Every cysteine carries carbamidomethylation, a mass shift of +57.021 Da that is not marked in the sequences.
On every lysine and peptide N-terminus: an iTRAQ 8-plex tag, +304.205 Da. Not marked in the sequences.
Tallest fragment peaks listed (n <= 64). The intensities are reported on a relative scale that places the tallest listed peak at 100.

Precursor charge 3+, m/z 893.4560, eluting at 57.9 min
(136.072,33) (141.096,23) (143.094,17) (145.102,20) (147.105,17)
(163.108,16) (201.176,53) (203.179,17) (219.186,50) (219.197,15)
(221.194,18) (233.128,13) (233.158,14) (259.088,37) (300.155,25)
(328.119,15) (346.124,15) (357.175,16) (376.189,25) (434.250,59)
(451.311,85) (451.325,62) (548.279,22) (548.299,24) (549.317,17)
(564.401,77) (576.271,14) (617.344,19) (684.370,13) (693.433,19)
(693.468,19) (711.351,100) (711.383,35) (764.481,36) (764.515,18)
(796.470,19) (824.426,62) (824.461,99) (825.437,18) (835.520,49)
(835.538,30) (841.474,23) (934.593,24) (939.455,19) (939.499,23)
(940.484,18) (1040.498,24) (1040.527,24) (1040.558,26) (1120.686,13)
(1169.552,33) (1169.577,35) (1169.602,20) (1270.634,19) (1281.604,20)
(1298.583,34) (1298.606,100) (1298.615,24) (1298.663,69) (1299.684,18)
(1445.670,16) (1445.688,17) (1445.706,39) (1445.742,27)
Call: ENYLN(deam)TEEFIDAVAAELK, likely, 80%
Annotation: 1298.61 [b8]; 711.35 [b3]; 824.46 [b4]; 564.40 [y2]; 451.33 [y1]; 434.25 [b1]; 835.52 [y5]; 764.48 [y4]; 1169.55 [b7]; 376.19 [int(FID)]; 300.16 [int(IDA)]; 934.59 [y6]; 1040.53 [b6]; 548.30 [b2]; 1281.60 [b8-NH3]; 939.46 [b5]; 693.43 [y3]; 357.18 [int(DAVA)]; 1445.67 [b9]; 346.12 [int(N(deam)TE)]

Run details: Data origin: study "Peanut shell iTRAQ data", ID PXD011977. Organism: Arachis hypogaea. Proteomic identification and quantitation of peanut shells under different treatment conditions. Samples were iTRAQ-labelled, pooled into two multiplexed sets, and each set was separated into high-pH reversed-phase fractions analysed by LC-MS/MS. Sample conditions: run type: fraction series; material: shell; extract: high-pH reversed-phase peptide fraction; itraq channels: mixed treatment conditions. Proteins were subjected to digestion with trypsin. Acquisition instrument: TripleTOF 5600.